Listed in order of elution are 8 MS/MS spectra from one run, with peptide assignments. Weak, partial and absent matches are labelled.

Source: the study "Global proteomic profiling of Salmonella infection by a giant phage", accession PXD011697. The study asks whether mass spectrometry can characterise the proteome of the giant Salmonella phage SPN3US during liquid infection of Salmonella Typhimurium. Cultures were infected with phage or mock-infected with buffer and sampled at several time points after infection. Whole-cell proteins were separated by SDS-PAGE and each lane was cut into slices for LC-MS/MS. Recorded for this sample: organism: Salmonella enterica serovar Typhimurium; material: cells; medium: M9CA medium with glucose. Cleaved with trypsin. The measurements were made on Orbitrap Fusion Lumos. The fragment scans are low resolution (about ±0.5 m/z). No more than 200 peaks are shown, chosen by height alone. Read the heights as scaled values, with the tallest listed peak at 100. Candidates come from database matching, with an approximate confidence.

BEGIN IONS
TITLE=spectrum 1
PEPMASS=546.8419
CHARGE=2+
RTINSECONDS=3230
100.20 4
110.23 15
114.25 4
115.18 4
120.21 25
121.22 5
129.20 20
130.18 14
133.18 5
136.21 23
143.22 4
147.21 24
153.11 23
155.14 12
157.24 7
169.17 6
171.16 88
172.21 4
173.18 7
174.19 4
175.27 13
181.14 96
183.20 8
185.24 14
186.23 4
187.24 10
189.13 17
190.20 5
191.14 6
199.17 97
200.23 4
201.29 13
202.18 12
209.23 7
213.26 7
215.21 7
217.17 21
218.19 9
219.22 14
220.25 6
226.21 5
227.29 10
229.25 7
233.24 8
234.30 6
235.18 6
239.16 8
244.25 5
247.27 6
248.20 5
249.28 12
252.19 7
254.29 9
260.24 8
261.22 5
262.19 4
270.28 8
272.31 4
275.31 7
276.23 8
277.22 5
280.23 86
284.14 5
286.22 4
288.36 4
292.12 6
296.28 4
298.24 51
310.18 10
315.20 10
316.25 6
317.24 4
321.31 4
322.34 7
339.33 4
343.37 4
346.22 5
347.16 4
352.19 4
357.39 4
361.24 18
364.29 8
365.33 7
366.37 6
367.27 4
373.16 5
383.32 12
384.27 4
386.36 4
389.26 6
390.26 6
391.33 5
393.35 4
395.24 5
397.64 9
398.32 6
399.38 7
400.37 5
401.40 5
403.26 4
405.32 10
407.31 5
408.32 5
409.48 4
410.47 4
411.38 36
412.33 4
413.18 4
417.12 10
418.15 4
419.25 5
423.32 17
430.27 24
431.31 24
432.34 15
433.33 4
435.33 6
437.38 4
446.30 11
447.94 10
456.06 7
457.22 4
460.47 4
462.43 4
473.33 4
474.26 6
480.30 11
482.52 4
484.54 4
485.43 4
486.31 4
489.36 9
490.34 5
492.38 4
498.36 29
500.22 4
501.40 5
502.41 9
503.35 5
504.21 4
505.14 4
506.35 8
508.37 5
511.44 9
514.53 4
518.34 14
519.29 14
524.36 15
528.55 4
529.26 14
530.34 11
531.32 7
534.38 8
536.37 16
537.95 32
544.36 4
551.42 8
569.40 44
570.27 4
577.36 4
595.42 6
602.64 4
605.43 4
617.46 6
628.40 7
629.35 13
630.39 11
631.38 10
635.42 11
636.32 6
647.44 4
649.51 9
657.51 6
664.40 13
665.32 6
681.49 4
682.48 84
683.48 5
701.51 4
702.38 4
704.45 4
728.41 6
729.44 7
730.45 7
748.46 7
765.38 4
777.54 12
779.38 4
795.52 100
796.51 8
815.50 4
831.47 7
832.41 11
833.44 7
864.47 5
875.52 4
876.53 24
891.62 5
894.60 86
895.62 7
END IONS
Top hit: [Delta:H(2)C(2)]-ATVILAHTIK (80%)
Ions assigned: 110.23 -> immonium H, 129.20 -> y1-H2O, 147.21 -> y1, 171.16 -> a2, 181.14 -> b2-H2O, 199.17 -> b2, 260.24 -> y2, 270.28 -> a3, 280.23 -> b3-H2O, 298.24 -> b3, 361.24 -> y3, 383.32 -> a4, 411.38 -> b4, 412.33 -> b4 isotope, 447.94 -> y8^2+, 480.30 -> y4-H2O, 498.36 -> y4, 506.35 -> b5-H2O, 524.36 -> b5, 537.95 -> p-H2O^2+, 551.42 -> y5-H2O, 569.40 -> y5, 570.27 -> y5 isotope, 595.42 -> b6, 682.48 -> y6, 683.48 -> y6 isotope, 777.54 -> y7-H2O, 795.52 -> y7, 796.51 -> y7 isotope, 815.50 -> b8-H2O, 894.60 -> y8, 895.62 -> y8 isotope

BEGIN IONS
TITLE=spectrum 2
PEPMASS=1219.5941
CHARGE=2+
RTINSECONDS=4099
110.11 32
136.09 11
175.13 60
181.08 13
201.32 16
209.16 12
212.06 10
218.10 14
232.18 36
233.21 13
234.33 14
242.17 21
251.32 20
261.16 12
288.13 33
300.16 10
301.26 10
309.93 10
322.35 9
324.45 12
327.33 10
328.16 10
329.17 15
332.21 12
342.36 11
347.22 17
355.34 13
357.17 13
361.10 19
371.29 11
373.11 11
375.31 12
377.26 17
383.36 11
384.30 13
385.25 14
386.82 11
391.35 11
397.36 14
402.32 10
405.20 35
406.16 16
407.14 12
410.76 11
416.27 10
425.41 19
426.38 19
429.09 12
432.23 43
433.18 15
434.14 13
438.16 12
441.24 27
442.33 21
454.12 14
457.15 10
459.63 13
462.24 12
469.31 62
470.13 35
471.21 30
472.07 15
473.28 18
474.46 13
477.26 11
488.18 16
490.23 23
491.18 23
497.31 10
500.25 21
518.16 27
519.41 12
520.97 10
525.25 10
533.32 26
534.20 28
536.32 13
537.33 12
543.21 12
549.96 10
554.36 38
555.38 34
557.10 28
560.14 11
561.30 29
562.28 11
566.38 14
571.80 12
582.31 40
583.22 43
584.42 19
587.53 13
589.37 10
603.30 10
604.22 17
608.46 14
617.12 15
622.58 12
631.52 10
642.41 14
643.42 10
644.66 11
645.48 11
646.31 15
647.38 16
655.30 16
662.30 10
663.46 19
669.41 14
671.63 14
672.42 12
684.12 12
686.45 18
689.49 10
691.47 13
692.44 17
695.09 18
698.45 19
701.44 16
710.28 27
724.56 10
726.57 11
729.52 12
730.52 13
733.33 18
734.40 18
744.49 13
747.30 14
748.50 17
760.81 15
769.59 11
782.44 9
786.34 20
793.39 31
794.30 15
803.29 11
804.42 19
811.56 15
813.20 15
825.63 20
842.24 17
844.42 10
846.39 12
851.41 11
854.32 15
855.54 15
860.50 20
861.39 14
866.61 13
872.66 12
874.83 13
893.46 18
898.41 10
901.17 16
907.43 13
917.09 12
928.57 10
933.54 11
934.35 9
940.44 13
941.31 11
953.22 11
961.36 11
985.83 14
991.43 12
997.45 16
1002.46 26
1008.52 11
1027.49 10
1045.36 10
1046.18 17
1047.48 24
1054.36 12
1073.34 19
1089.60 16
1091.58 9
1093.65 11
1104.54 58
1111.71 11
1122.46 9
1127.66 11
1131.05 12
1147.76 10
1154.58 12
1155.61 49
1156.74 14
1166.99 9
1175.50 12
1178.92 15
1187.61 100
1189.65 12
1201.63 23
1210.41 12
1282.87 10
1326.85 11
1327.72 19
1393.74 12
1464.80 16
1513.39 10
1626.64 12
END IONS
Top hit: IM[Oxidation]AHIQTIADGDLTHEIEAEGR via the M+2 peak (98%)
Modified residues: oxidation on M2
Ions assigned: 110.11 -> immonium H, 175.13 -> y1, 232.18 -> y2, 261.16 -> b2, 332.21 -> b3, 361.10 -> y3, 432.23 -> y4, 433.18 -> y4 isotope, 441.24 -> a4, 469.31 -> b4, 554.36 -> a5, 561.30 -> y5, 562.28 -> y5 isotope, 582.31 -> b5, 692.44 -> b6-H2O, 710.28 -> b6, 786.34 -> y7-NH3, 793.39 -> b7-H2O, 907.43 -> b8-NH3, 940.44 -> y8, 1154.58 -> y10

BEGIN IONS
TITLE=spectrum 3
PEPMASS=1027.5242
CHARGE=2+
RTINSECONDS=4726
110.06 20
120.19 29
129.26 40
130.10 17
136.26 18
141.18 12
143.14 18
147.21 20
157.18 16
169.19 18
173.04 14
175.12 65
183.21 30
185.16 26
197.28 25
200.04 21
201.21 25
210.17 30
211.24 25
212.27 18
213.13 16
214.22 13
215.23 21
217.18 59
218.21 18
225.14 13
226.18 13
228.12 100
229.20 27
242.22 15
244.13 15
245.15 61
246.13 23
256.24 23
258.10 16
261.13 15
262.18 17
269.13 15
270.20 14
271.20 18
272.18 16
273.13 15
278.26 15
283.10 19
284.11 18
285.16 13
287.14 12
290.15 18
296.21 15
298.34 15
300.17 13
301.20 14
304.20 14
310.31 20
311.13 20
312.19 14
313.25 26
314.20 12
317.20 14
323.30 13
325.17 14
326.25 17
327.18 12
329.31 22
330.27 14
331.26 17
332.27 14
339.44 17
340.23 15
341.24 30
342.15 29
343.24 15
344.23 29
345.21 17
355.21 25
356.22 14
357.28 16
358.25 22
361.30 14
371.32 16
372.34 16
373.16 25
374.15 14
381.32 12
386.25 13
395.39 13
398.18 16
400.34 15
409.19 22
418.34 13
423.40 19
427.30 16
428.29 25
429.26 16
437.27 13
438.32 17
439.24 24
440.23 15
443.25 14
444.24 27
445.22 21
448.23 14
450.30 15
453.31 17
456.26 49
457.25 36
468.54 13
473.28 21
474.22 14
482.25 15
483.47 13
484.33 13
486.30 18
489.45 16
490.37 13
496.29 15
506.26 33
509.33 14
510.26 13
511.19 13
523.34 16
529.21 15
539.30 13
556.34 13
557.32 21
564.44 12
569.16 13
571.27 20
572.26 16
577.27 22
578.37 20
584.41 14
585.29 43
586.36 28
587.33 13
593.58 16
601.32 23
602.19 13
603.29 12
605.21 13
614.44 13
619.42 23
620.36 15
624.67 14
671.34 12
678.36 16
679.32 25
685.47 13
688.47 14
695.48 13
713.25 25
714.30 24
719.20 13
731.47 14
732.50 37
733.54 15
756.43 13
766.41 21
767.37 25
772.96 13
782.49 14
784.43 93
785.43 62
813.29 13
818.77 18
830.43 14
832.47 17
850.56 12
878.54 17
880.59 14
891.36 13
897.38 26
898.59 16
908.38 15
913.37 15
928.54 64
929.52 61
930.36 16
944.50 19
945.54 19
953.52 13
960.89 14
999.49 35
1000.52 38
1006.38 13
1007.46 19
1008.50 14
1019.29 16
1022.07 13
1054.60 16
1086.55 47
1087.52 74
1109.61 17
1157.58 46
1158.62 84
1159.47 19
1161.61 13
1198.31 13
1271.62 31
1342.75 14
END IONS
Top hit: [Acetyl]-ANIDEQALASAPVIISEDR (85%)
Modified residues: acetylation on the N-terminus
Ions assigned: 157.18 -> y1-H2O, 175.12 -> y1, 200.04 -> a2, 228.12 -> b2, 290.15 -> y2, 313.25 -> a3, 341.24 -> b3, 428.29 -> a4, 439.24 -> b4-NH3, 456.26 -> b4, 506.26 -> y4, 557.32 -> a5, 585.29 -> b5, 619.42 -> y5, 713.25 -> b6, 732.50 -> y6, 733.54 -> y6 isotope, 756.43 -> a7, 766.41 -> b7-H2O, 767.37 -> b7-NH3, 784.43 -> b7, 897.38 -> b8, 928.54 -> y8, 999.49 -> y9, 1086.55 -> y10, 1157.58 -> y11

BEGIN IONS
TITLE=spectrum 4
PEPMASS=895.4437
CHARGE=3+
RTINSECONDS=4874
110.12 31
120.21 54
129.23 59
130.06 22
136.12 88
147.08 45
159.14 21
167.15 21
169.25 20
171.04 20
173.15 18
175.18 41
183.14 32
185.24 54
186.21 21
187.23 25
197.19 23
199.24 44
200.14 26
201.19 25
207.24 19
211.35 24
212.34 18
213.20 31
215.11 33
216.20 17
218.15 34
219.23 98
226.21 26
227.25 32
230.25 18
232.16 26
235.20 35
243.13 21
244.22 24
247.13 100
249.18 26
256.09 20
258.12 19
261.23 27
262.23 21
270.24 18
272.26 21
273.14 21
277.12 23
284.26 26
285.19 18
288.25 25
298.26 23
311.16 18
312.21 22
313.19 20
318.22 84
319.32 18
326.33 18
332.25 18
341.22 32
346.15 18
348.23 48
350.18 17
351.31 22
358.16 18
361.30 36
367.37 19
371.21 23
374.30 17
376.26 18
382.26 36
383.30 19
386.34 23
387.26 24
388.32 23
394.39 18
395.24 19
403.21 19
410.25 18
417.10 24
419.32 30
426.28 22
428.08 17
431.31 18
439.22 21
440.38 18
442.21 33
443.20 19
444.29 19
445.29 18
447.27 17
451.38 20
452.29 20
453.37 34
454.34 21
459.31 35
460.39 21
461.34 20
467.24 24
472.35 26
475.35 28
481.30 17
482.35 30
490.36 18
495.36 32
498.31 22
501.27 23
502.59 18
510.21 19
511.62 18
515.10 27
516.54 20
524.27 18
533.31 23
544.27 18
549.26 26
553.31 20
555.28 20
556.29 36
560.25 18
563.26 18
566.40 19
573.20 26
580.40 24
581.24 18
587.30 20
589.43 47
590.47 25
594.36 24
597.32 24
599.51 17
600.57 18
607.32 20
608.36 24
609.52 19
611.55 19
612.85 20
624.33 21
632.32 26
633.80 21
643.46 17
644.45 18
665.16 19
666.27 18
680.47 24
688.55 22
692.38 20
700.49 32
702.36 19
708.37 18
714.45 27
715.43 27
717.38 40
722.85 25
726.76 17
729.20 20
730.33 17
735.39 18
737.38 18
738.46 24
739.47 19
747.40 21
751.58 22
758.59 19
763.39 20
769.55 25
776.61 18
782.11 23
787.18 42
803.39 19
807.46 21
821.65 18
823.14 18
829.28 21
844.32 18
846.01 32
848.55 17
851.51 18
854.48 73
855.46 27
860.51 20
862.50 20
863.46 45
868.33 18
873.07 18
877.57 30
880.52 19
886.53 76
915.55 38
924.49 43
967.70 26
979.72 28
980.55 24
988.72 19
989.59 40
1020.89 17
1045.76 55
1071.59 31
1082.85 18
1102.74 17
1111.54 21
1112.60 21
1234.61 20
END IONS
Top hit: VFAYLLEC[Carbamidomethyl]DGATFTQIHQNSGIAK via the M+1 peak (99%)
Modified residues: carbamidomethylation on C8
Ions assigned: 110.12 -> immonium H, 120.21 -> immonium F, 136.12 -> immonium Y, 147.08 -> y1, 218.15 -> y2, 219.23 -> a2, 247.13 -> b2, 318.22 -> b3, 475.35 -> y5, 481.30 -> b4, 482.35 -> y13^3+, 589.43 -> y6, 594.36 -> b5, 717.38 -> y7, 722.85 -> y13^2+, 758.59 -> y14^2+, 787.18 -> y15^2+, 854.48 -> y8, 855.46 -> y8 isotope, 915.55 -> b16^2+, 924.49 -> y17^2+, 1045.76 -> y19^2+, 1111.54 -> b9

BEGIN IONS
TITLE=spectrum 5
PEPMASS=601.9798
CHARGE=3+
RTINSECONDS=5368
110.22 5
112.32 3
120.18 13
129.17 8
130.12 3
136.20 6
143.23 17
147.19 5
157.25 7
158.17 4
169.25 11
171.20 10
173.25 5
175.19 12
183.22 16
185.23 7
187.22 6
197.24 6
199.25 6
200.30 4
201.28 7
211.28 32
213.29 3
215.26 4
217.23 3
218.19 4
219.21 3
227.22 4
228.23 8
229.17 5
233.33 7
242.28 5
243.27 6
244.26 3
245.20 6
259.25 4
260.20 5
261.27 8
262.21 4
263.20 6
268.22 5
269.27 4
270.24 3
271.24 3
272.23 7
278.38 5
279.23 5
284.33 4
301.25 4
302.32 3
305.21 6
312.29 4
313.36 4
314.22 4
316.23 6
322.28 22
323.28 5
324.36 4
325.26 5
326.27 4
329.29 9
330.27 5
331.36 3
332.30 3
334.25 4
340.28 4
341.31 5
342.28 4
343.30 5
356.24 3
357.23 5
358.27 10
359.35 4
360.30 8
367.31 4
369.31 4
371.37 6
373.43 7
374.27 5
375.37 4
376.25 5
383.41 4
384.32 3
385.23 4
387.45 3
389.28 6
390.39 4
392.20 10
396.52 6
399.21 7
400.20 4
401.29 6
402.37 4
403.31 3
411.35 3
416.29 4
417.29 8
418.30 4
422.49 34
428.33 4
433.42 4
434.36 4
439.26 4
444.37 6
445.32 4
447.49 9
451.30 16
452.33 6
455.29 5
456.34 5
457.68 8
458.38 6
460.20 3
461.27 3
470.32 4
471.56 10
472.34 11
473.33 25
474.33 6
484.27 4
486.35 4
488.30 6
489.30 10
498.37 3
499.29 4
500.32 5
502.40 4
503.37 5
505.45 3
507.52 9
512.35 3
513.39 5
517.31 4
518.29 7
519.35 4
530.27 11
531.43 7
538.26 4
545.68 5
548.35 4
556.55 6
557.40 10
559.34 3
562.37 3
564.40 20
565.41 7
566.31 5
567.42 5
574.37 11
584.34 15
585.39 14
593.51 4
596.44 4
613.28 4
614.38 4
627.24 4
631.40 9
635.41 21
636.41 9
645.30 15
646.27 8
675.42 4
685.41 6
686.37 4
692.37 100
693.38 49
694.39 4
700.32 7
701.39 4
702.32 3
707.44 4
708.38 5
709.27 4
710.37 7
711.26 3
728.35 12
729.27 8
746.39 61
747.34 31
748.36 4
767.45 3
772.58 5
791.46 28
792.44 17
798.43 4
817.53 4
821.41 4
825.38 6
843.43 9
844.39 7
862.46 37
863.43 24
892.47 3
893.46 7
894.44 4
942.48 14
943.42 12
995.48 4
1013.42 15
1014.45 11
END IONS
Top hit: [Formyl]-TTWTLDPVAVGALEFR (40%); alternatively TTWT[Formyl]LDPVAVGALEFR (5%)
The site of the modification is ambiguous.
Ions assigned (top candidate): 120.18 -> immonium F, 175.19 -> y1, 322.28 -> y2, 417.29 -> b3, 451.30 -> y3, 452.33 -> y3 isotope, 507.52 -> b9^2+, 518.29 -> b4, 564.40 -> y4, 565.41 -> y4 isotope, 631.40 -> b5, 635.41 -> y5, 636.41 -> y5 isotope, 692.37 -> y6, 693.38 -> y6 isotope, 728.35 -> b6-H2O, 746.39 -> b6, 747.34 -> b6 isotope, 791.46 -> y7, 792.44 -> y7 isotope, 843.43 -> b7, 862.46 -> y8, 863.43 -> y8 isotope, 942.48 -> b8, 1013.42 -> b9, 1014.45 -> b9 isotope

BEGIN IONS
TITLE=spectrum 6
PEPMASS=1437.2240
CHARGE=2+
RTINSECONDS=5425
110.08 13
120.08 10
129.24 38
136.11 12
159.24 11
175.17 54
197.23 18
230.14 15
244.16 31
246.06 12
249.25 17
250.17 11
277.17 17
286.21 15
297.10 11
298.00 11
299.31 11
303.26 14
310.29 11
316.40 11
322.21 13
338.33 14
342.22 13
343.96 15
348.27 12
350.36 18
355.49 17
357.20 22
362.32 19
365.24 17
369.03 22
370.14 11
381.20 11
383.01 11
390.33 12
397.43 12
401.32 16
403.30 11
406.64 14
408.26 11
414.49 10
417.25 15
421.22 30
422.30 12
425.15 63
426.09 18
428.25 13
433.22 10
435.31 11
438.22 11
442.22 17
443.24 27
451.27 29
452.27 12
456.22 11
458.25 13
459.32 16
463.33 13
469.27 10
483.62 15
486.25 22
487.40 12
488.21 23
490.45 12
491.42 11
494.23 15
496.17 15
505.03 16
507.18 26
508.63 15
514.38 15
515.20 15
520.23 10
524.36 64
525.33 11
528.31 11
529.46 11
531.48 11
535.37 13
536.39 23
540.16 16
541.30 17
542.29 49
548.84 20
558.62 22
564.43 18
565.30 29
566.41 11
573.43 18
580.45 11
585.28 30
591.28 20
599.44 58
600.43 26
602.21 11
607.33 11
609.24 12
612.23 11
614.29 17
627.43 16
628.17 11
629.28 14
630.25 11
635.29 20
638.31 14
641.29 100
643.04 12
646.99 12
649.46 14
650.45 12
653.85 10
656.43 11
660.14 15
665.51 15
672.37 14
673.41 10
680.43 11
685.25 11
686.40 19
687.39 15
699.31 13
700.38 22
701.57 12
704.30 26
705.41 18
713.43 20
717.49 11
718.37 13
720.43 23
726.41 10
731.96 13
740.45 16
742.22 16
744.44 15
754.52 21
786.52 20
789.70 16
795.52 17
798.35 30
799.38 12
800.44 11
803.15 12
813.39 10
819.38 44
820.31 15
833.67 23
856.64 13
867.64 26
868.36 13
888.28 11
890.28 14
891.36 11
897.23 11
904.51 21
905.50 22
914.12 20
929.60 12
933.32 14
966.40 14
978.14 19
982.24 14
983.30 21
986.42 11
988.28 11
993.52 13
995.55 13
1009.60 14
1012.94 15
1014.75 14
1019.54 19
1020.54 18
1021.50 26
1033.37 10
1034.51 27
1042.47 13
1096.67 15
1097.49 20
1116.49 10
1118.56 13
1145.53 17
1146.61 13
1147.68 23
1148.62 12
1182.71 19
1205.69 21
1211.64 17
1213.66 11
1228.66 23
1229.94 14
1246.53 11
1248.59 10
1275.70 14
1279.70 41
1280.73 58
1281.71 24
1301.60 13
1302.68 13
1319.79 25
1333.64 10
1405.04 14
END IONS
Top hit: IYADKLEADKVATLEDATEMVNLYR via the M+2 peak (90%)
Modified residues: none
Ions assigned: 136.11 -> immonium Y, 175.17 -> y1, 249.25 -> a2, 277.17 -> b2, 348.27 -> b3, 451.27 -> y3, 452.27 -> y3 isotope, 463.33 -> b4, 565.30 -> y4, 566.41 -> y4 isotope, 591.28 -> b5, 686.40 -> b6-H2O, 704.30 -> b6, 795.52 -> y6, 904.51 -> b8, 1019.54 -> b9, 1096.67 -> y9, 1147.68 -> b10, 1148.62 -> b10 isotope, 1211.64 -> y10, 1228.66 -> b11-H2O, 1246.53 -> b11

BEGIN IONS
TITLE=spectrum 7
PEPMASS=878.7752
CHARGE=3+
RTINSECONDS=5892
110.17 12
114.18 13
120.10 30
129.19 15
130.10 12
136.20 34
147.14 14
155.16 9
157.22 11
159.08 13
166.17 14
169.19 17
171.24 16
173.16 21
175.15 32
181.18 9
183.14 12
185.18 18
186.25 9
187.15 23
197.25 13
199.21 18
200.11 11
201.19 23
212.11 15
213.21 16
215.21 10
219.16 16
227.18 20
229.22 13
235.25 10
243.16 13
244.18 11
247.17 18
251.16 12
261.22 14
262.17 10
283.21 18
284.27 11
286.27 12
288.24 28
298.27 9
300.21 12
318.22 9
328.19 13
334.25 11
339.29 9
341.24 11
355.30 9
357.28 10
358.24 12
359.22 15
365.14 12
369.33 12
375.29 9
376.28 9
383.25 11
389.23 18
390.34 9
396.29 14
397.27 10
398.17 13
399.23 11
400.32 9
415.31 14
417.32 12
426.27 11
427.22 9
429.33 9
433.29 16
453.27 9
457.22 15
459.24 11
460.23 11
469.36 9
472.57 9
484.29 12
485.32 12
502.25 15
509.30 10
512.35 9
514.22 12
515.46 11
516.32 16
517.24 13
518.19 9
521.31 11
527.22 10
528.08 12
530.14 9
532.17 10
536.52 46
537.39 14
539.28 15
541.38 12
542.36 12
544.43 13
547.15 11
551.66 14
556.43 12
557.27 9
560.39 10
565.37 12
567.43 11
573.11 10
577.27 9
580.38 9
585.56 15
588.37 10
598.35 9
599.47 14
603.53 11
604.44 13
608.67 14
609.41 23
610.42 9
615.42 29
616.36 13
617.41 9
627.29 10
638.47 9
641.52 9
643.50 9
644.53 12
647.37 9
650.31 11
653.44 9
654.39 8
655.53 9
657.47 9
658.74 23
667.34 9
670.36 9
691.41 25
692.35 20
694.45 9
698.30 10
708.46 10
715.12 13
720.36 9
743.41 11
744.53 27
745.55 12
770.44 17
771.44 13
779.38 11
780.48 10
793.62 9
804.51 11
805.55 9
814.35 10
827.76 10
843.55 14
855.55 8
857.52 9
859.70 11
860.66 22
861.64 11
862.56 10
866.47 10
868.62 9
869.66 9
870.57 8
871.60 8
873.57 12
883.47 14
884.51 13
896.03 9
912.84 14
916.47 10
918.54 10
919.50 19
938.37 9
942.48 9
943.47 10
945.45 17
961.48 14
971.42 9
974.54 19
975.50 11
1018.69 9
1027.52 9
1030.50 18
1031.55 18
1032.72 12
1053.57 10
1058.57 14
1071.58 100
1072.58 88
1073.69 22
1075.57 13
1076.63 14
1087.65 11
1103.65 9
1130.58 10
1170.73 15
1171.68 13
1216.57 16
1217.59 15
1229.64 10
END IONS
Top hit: SLSAQYEHTIVVTEN[Deamidated]GC[Carbamidomethyl]EILTLR (70%); alternatively SLSAQ[Deamidated]YEHTIVVTENGC[Carbamidomethyl]EILTLR (10%)
The site of the modification is ambiguous.
Ions assigned (top candidate): 110.17 -> immonium H, 136.20 -> immonium Y, 173.16 -> a2, 175.15 -> y1, 201.19 -> b2, 288.24 -> y2, 341.24 -> b4-H2O, 359.22 -> b4, 389.23 -> y3, 615.42 -> y5, 616.36 -> y5 isotope, 650.31 -> b6, 744.53 -> y6, 745.55 -> y6 isotope, 779.38 -> b7, 916.47 -> b8, 961.48 -> y8, 1076.63 -> y9, 1130.58 -> b10, 1229.64 -> b11

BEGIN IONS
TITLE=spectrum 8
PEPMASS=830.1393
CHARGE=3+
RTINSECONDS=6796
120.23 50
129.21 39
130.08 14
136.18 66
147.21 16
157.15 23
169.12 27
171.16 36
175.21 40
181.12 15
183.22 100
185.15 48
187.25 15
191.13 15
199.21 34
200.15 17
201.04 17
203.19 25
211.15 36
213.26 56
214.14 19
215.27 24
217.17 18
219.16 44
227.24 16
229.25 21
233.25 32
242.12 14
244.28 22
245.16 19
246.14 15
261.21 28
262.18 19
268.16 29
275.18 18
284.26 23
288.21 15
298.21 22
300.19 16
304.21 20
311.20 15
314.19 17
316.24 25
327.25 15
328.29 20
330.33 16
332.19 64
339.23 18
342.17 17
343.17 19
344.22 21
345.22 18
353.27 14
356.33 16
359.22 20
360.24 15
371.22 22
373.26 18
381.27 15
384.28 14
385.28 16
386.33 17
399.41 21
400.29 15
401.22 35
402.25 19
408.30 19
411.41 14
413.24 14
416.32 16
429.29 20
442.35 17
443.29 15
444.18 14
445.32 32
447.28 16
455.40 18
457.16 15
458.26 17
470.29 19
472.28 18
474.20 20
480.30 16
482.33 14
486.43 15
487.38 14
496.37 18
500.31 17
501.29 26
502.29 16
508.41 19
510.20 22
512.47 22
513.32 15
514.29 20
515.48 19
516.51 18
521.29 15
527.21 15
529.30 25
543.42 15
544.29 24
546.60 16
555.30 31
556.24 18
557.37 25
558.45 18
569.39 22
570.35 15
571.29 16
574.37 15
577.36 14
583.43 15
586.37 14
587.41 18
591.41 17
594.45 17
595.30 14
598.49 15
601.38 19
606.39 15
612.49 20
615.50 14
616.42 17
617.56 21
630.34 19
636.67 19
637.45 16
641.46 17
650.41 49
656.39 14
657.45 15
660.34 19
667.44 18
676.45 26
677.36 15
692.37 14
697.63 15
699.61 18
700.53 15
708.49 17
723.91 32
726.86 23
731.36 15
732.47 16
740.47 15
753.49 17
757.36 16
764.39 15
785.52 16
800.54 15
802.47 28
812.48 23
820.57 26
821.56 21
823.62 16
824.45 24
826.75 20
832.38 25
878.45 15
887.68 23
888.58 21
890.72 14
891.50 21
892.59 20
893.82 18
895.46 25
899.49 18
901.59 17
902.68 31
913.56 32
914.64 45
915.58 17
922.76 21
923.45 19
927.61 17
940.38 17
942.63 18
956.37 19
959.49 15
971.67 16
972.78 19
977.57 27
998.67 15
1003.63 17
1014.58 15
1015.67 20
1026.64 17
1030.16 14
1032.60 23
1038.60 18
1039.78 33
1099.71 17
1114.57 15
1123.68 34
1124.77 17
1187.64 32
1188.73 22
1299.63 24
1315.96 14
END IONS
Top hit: LTGKTALITGASQGIGEGIARVFAR via the M+1 peak (75%)
Ions assigned: 120.23 -> immonium F, 175.21 -> y1, 215.27 -> b2, 445.32 -> y8^2+, 501.29 -> b5, 555.30 -> b6-NH3, 650.41 -> b14^2+, 832.38 -> y7, 899.49 -> b9, 998.67 -> b21^2+, 1114.57 -> b12, 1187.64 -> y24^2+, 1299.63 -> b14